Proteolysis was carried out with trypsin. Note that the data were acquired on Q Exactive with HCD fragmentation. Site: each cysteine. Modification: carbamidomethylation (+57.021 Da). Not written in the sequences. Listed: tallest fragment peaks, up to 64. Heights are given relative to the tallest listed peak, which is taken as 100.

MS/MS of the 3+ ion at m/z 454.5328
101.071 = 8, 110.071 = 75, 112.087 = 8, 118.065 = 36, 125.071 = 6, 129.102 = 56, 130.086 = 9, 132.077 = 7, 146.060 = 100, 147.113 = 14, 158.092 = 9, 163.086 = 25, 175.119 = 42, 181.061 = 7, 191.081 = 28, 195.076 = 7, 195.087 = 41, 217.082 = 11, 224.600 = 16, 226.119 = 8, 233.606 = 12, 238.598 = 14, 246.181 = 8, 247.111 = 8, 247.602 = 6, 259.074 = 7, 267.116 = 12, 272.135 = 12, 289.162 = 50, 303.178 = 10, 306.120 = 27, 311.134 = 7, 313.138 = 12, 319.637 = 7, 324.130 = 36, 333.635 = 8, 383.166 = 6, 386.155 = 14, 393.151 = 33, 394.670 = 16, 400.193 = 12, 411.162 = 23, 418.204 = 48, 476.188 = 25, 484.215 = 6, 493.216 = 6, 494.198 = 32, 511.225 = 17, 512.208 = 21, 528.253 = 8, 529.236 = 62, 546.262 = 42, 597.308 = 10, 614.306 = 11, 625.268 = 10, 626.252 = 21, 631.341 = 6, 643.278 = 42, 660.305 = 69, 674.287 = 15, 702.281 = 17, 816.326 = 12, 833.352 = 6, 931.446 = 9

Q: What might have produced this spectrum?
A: HGESTW[+3.9949]NQENR, probability 90%

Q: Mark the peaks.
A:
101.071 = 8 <immonium Q>, 110.071 = 75 <immonium H>, 112.087 = 8 <immonium R-17>, 118.065 = 36 <unknown>, 125.071 = 6 <unknown>, 129.102 = 56 <unknown>, 130.086 = 9 <unknown>, 132.077 = 7 <unknown>, 146.060 = 100 <unknown>, 147.113 = 14 <unknown>, 158.092 = 9 <y1-17>, 163.086 = 25 <unknown>, 175.119 = 42 <y1>, 181.061 = 7 <unknown>, 191.081 = 28 <unknown>, 195.076 = 7 <unknown>, 195.087 = 41 <b2>, 217.082 = 11 <ES internal>, 224.600 = 16 <unknown>, 226.119 = 8 <unknown>, 233.606 = 12 <unknown>, 238.598 = 14 <unknown>, 246.181 = 8 <unknown>, 247.111 = 8 <unknown>, 247.602 = 6 <b5-18(2+)>, 259.074 = 7 <unknown>, 267.116 = 12 <unknown>, 272.135 = 12 <y2-17>, 289.162 = 50 <y2>, 303.178 = 10 <unknown>, 306.120 = 27 <b3-18>, 311.134 = 7 <unknown>, 313.138 = 12 <unknown>, 319.637 = 7 <unknown>, 324.130 = 36 <b3>, 333.635 = 8 <unknown>, 383.166 = 6 <a4>, 386.155 = 14 <unknown>, 393.151 = 33 <b4-18>, 394.670 = 16 <unknown>, 400.193 = 12 <y3-18>, 411.162 = 23 <b4>, 418.204 = 48 <y3>, 476.188 = 25 <unknown>, 484.215 = 6 <a5>, 493.216 = 6 <unknown>, 494.198 = 32 <b5-18>, 511.225 = 17 <y8-17(2+)>, 512.208 = 21 <b5>, 528.253 = 8 <y4-18>, 529.236 = 62 <y4-17>, 546.262 = 42 <y4>, 597.308 = 10 <unknown>, 614.306 = 11 <unknown>, 625.268 = 10 <unknown>, 626.252 = 21 <unknown>, 631.341 = 6 <unknown>, 643.278 = 42 <y5-17>, 660.305 = 69 <y5>, 674.287 = 15 <a6>, 702.281 = 17 <b6>, 816.326 = 12 <b7>, 833.352 = 6 <y6-17>, 931.446 = 9 <unknown>

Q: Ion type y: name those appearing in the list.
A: y1, y2, y3, y4 and y5.

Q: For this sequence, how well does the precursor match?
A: By calculation the m/z is 454.5325, which means an error of +0.7 ppm.

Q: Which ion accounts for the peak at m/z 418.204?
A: Ion y3 is the peak at m/z 418.204: the last 3 residues (ENR), charge 1+.